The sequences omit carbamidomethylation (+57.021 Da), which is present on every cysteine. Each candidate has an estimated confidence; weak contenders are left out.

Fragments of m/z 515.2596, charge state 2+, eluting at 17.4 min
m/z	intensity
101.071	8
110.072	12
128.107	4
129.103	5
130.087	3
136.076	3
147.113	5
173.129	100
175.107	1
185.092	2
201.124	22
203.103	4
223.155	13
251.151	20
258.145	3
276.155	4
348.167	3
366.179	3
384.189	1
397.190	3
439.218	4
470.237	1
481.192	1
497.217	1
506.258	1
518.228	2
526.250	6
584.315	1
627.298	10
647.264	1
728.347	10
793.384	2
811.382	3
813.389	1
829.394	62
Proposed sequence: TVTTTSYEK, 0.99
Modified residues: none | Molecular formula: C44H72N10O18 | Monoisotopic mass: 1028.5026 Da | Matched intensity: 77% | Protein match: Nuclear factor of activated T-cells, cytoplasmic 2 (NFATC2, Q13469) | Residues: 483-491 | Species: Homo sapiens
Annotation:
- y1-H2O, 129.10
- y1-NH3, 130.09
- imm(Y), 136.08
- y1, 147.11
- a2, 173.13
- internal TT-CO, 175.11
- internal TT-H2O, 185.09
- b2, 201.12
- internal TT, 203.10
- y2-H2O, 258.15
- y2, 276.16
- y3, 439.22
- internal TSYE, 481.19
- prec-H2O 2+, 506.26
- y4, 526.25
- y5, 627.30
- y6, 728.35
- y7-H2O, 811.38
- y7, 829.39

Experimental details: The specimen is from Homo sapiens. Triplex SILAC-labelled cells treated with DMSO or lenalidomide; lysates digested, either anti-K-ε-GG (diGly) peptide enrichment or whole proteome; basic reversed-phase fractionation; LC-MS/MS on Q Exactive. The sample: extract: whole proteome; method: triplex SILAC (light/medium/heavy), basic reversed-phase fractionation, Q Exactive; silac mix: light DMSO, medium lenalidomide 1 uM, heavy lenalidomide 10 uM; fraction: 07. Proteins were digested with trypsin. For these spectra the fragmentation method was HCD.